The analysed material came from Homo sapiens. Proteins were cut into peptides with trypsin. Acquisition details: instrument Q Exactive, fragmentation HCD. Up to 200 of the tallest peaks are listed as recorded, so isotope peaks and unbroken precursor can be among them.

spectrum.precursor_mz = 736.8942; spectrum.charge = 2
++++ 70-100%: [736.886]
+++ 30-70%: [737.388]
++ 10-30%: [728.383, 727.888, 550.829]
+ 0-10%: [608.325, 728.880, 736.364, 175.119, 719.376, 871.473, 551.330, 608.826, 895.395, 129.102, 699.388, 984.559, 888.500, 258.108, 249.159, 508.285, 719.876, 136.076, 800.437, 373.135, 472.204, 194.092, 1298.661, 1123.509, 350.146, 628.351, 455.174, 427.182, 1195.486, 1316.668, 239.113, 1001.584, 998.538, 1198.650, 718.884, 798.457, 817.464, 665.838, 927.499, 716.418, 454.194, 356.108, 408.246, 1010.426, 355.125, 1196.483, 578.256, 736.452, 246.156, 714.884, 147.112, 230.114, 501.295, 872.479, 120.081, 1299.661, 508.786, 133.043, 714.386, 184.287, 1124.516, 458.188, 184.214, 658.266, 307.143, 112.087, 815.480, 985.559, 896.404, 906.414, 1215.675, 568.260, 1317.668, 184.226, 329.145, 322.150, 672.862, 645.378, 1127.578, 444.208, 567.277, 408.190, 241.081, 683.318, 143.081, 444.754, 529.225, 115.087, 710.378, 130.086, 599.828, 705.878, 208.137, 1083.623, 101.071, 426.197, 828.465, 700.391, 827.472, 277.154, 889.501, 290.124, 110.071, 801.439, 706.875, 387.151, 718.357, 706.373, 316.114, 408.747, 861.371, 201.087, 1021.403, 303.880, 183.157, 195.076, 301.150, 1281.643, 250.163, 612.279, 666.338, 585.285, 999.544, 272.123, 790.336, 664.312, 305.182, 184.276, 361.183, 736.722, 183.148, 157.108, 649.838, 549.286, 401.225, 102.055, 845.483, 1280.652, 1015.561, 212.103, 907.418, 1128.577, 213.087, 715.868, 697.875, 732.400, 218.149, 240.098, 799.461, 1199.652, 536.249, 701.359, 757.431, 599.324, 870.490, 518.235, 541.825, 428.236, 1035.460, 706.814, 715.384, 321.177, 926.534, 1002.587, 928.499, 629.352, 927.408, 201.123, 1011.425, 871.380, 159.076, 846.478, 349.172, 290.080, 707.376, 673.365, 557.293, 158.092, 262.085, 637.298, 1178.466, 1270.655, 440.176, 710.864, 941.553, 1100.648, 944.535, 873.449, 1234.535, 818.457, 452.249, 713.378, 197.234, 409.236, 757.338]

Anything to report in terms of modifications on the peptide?
No.

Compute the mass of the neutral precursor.
1471.774 Da, where the mass equals 2 times (m/z − 1.00728).

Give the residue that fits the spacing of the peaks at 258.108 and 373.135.
The interval measures 115.027 and matches aspartate (D), residue mass 115.027.

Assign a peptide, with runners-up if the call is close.
QEDVIATANLSRR
Reliability: 99%

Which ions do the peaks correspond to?
ion	m/z
y1	175.119
y5	645.378
y6	716.418
y7	817.464
y7++	409.236
y8	888.500
y8++	444.754
y9	1001.584
y9++	501.295
y10	1100.648
y10++	550.829
y11	1215.675
y12++	672.862
b2	258.108
b3	373.135
b4	472.204
b5	585.285
b12	1298.661
b12++	649.838
y1-H2O	157.108
y1-NH3	158.092
y3-NH3	401.225
y5-NH3	628.351
y6-NH3	699.388
y7-NH3	800.437
y8-H2O	870.490
y8-NH3	871.473
y9-NH3	984.559
y10-NH3	1083.623
y10-H2O++	541.825
y11-NH3	1198.650
y11-NH3++	599.828
b2-H2O	240.098
b2-NH3	241.081
b3-H2O	355.125
b3-NH3	356.108
b4-H2O	454.194
b4-NH3	455.174
b5-H2O	567.277
b5-NH3	568.260
b12-H2O	1280.652
b12-NH3	1281.643
a1	101.071
a2	230.114
a4	444.208
a5	557.293
precursor-H2O++	727.888
precursor-NH3++	728.383
LS internal	201.123
Imm-E	102.055
Imm-R-NH3	112.087
y10++ isotope	551.330
y5-NH3 isotope	629.352
y12++ isotope	673.365
y6-NH3 isotope	700.391
precursor-NH3++ isotope	728.880
y7-NH3 isotope	801.439
y8-NH3 isotope	872.479
y8 isotope	889.501
y9-NH3 isotope	985.559
y9 isotope	1002.587
y11-NH3 isotope	1199.652
b12 isotope	1299.661